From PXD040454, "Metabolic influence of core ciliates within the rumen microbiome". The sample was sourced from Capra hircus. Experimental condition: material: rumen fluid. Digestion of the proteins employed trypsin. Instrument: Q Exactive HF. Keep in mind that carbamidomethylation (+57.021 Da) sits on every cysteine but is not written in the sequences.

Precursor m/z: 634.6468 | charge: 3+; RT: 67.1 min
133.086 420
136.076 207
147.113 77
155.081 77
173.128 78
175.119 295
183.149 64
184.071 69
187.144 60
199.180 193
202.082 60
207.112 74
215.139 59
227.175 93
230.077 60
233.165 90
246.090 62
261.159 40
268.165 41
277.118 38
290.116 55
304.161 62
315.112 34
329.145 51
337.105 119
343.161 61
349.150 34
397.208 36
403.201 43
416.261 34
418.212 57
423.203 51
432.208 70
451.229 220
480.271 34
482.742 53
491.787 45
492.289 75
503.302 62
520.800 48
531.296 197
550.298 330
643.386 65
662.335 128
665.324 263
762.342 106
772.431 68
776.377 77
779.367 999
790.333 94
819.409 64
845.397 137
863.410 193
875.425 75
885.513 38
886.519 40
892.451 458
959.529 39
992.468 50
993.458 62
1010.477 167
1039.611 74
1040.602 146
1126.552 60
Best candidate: KAMSIMNSFVNDLFER
Confidence: confident
Modifications: none
Elemental formula: C83H132N22O25S2
Precursor error: +0.5 ppm
Explained intensity: 36%
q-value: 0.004
Source protein: Histone H2B (H2BK1, A0A452EEQ3)
Position in protein: 54-69
Protein's organism: Capra hircus
Order taken from the database: K1-S4, V10-L13
Peak annotations:
- y7, 892.451
- y1, 175.119
- y3, 451.229
- b5, 531.296
- b8, 863.410
- b9, 1010.477
- b8-H2O, 845.397
- b6, 662.335
- b7, 776.377
- y7-NH3, 875.425
- b8^2+, 432.208
- y2, 304.161
- a5, 503.302
- b9-NH3, 993.458
- internal NDL, 343.161
- y9, 1126.552
- b4, 418.212
- internal AMS, 290.116
- internal VND, 329.145
- b8-H2O^2+, 423.203
- b9-H2O, 992.468
- internal AMSI, 403.201
- internal NSF, 349.150